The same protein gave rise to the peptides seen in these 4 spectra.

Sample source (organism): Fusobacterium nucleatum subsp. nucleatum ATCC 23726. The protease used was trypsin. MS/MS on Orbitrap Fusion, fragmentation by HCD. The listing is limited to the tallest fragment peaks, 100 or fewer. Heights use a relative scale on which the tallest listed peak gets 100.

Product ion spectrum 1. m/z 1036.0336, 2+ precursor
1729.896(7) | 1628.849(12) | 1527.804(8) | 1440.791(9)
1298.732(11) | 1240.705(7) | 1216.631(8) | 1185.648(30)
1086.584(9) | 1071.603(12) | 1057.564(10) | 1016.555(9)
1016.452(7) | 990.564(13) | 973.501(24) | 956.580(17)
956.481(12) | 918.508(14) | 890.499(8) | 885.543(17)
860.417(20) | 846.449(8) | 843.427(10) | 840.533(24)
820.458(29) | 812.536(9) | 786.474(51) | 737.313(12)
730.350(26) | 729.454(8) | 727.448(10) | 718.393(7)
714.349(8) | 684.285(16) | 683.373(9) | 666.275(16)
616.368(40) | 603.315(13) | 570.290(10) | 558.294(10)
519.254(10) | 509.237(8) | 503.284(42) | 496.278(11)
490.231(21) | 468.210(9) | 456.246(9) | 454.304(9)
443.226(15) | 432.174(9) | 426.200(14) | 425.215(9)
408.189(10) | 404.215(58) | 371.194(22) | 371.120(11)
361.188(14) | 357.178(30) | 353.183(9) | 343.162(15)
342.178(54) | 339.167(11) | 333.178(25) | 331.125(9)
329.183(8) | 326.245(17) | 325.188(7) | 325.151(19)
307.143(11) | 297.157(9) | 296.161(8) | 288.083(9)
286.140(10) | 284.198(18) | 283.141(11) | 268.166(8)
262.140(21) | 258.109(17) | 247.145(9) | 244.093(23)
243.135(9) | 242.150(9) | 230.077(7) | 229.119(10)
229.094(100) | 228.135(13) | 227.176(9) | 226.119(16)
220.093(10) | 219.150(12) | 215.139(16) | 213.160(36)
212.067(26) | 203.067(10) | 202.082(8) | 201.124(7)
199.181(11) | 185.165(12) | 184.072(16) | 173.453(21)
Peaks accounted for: 262.140 y(2) | 333.178 y(3) | 404.215 y(4) | 503.284 y(5) | 616.368 y(6) | 729.454 y(7) | 786.474 y(8) | 885.543 y(9) | 956.580 y(10) | 1071.603 y(11) | 1185.648 y(12) | 1298.732 y(13) | 1527.804 y(15) | 1628.849 y(16) | 1729.896 y(17) | 229.094 b(2) | 342.178 b(3) | 443.226 b(4) | 212.067 b(2)-NH3 | 325.151 b(3)-NH3 | 425.215 b(4)-H2O | 426.200 b(4)-NH3 | 228.135 int(AVG) | 242.150 int(VAA) | 258.109 int(AAD) | 284.198 int(GII) | 286.140 int(DAV) | 326.245 int(IIV) | 329.183 int(NLT) | 331.125 int(TND) | 343.162 int(NDI) | 357.178 int(VAAD) | 432.174 int(TTND)
Top candidate: NNLTTNDINDAVGIIVAADK (confidence 0.99)

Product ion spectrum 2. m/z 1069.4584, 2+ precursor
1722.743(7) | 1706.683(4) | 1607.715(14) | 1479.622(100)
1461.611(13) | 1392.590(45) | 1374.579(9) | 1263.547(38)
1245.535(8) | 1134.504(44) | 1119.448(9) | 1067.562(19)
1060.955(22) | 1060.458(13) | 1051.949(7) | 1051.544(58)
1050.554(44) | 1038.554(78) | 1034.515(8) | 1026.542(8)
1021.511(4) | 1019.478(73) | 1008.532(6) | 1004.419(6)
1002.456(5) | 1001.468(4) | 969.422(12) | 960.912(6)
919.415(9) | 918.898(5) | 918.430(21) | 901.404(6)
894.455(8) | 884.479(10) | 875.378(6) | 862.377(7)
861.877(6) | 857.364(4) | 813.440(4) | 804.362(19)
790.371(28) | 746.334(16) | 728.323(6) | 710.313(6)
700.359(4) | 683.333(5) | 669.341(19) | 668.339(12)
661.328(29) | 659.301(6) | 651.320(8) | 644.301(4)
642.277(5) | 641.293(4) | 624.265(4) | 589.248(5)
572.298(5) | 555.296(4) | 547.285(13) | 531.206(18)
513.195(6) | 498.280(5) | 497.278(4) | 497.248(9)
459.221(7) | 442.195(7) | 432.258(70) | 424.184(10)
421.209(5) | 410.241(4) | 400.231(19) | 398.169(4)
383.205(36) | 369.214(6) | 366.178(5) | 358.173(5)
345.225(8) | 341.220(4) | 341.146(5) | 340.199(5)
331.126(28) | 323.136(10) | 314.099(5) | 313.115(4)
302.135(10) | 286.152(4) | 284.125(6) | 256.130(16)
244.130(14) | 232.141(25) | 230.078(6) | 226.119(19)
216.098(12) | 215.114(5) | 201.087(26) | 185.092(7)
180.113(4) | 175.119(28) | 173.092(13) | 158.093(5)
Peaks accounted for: 175.119 y(1) | 232.141 y(2) | 345.225 y(3) | 432.258 y(4) | 547.285 y(5) | 661.328 y(6) | 790.371 y(7) | 918.430 y(8) | 1019.478 y(9) | 1134.504 y(10) | 1263.547 y(11) | 1392.590 y(12) | 1479.622 y(13) | 1607.715 y(14) | 804.362 y(14)++ | 1722.743 y(15) | 861.877 y(15)++ | 918.898 y(16)++ | 969.422 y(17)++ | 201.087 b(2) | 302.135 b(3) | 531.206 b(5) | 659.301 b(6) | 746.334 b(7) | 875.378 b(8) | 1004.419 b(9) | 1119.448 b(10) | 158.093 y(1)-NH3 | 215.114 y(2)-NH3 | 644.301 y(6)-NH3 | 901.404 y(8)-NH3 | 1001.468 y(9)-H2O | 1002.456 y(9)-NH3 | 1245.535 y(11)-H2O | 1374.579 y(12)-H2O | 1461.611 y(13)-H2O | 960.912 y(17)-NH3++ | 284.125 b(3)-H2O | 398.169 b(4)-H2O | 513.195 b(5)-H2O | 641.293 b(6)-H2O | 642.277 b(6)-NH3 | 728.323 b(7)-H2O | 857.364 b(8)-H2O | 173.092 a(2) | 1060.458 precursor-H2O++ | 1060.955 precursor-NH3++ | 216.098 int(TN) | 230.078 int(ND) | 244.130 int(DK) | 313.115 int(TND-H2O) | 331.126 int(TND) | 358.173 int(NDK) | 459.221 int(TNDK) | 862.377 y(15)++ isotope
Top candidate: AETNDKSEEDTQENDSIGR (confidence 0.99)

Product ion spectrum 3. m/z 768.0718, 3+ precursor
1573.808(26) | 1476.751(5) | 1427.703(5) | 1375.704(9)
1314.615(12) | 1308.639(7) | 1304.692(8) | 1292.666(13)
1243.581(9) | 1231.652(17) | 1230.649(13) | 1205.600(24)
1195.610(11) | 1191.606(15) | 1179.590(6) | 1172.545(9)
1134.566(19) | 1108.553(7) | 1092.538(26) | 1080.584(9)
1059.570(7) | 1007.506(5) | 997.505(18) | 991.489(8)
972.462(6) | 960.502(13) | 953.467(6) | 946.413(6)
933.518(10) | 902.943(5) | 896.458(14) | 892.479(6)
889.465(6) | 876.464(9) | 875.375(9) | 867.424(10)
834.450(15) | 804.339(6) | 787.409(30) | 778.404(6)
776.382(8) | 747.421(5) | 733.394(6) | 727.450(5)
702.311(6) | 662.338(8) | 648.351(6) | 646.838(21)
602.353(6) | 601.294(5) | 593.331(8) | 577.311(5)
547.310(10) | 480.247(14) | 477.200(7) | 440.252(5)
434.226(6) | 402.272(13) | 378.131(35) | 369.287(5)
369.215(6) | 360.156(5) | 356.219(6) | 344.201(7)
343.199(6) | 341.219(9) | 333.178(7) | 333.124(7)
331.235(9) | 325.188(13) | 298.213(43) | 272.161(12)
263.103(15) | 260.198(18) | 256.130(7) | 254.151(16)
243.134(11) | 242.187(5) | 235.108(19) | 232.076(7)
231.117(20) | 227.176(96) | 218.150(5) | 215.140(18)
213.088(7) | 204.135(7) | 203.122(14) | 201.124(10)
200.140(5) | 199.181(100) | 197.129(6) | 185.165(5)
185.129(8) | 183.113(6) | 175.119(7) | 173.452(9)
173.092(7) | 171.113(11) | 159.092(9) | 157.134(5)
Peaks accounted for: 260.198 y(2) | 331.235 y(3) | 402.272 y(4) | 602.353 y(6) | 733.394 y(7) | 896.458 y(8) | 997.505 y(9) | 1134.566 y(10) | 1205.600 y(11) | 1375.704 y(13) | 1476.751 y(14) | 1573.808 y(15) | 787.409 y(15)++ | 867.424 y(16)++ | 902.943 y(17)++ | 953.467 y(18)++ | 227.176 b(2) | 298.213 b(3) | 242.187 y(2)-H2O | 778.404 y(15)-H2O++ | 199.181 a(2) | 254.151 int(AVT-H2O) | 256.130 int(PTG) | 272.161 int(AVT) | 333.124 int(TAC[+57.0215]) | 343.199 int(AVTA) | 369.215 int(PTGI) | 440.252 int(PTGIA) | 577.311 int(PTGIAH)
Top candidate: ILAVTAC[+57.0215]PTGIAHTYMAEAALK (confidence 0.99)
Further peaks fit a co-eluting peptide: VMIVTDEVMTQLR (2+, m/z 767.90): 175.119 y(1) | 231.117 b(2) | 344.201 b(3) | 648.351 y(5) | 747.421 y(6) | 876.464 y(7) | 991.489 y(8) | 1092.538 y(9) | 1191.606 y(10) | 1304.692 y(11)

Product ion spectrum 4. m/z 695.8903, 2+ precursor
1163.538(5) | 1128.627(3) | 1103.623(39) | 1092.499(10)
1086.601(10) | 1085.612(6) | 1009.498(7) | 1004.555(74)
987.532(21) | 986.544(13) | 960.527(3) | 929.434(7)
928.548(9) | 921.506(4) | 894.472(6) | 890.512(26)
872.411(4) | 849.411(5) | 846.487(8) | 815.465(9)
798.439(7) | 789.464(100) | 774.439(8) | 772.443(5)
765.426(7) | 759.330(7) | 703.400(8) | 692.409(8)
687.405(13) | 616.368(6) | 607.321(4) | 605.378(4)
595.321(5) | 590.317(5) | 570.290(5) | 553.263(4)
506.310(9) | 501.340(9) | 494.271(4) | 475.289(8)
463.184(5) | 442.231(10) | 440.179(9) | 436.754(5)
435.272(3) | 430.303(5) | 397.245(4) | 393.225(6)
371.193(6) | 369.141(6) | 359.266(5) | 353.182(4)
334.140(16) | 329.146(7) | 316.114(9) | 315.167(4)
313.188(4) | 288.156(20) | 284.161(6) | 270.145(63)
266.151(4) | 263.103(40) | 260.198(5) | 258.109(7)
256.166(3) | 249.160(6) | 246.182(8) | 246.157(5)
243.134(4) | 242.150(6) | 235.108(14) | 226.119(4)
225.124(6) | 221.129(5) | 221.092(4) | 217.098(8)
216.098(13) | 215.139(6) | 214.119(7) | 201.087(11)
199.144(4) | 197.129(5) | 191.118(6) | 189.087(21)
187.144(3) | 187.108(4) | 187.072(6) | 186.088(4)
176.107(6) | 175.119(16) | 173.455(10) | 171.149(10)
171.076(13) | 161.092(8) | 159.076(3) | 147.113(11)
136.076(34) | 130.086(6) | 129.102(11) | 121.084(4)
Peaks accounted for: 175.119 y(1) | 246.157 y(2) | 393.225 y(3) | 506.310 y(4) | 605.378 y(5) | 692.409 y(6) | 789.464 y(7) | 890.512 y(8) | 1004.555 y(9) | 1103.623 y(10) | 189.087 b(2) | 288.156 b(3) | 772.443 y(7)-NH3 | 436.754 y(8)-H2O++ | 986.544 y(9)-H2O | 987.532 y(9)-NH3 | 494.271 y(9)-NH3++ | 1085.612 y(10)-H2O | 1086.601 y(10)-NH3 | 171.076 b(2)-H2O | 270.145 b(3)-H2O | 161.092 a(2) | 171.149 int(VV-CO) | 187.108 int(SV) | 199.144 int(VV) | 214.119 int(VN) | 216.098 int(NT) | 266.151 int(PSV-H2O) | 284.161 int(PSV) | 313.188 int(VVN) | 315.167 int(VNT) | 397.245 int(PSVL)
Top candidate: TSVVNTPSVLFAR (confidence 0.99)
Further peaks fit a co-eluting peptide: FDAELQADAALVK (2+, m/z 695.87): 147.113 y(1) | 246.182 y(2) | 263.103 b(2) | 334.140 b(3) | 359.266 y(3) | 430.303 y(4) | 463.184 b(4) | 501.340 y(5) | 616.368 y(6) | 687.405 y(7) | 815.465 y(8) | 928.548 y(9) | 1128.627 y(11)

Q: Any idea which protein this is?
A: Phosphoenolpyruvate-dependent sugar phosphotransferase system, EIIA 2 (fruA, D5RB98).

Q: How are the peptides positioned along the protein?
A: TSVVNTPSVLFAR (70-82), ILAVTACPTGIAHTYMAEAALK (172-193), NNLTTNDINDAVGIIVAADK (215-234), AETNDKSEEDTQENDSIGR (275-293).

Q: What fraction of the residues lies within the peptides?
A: Covered: 74 of 623 residues = 12%.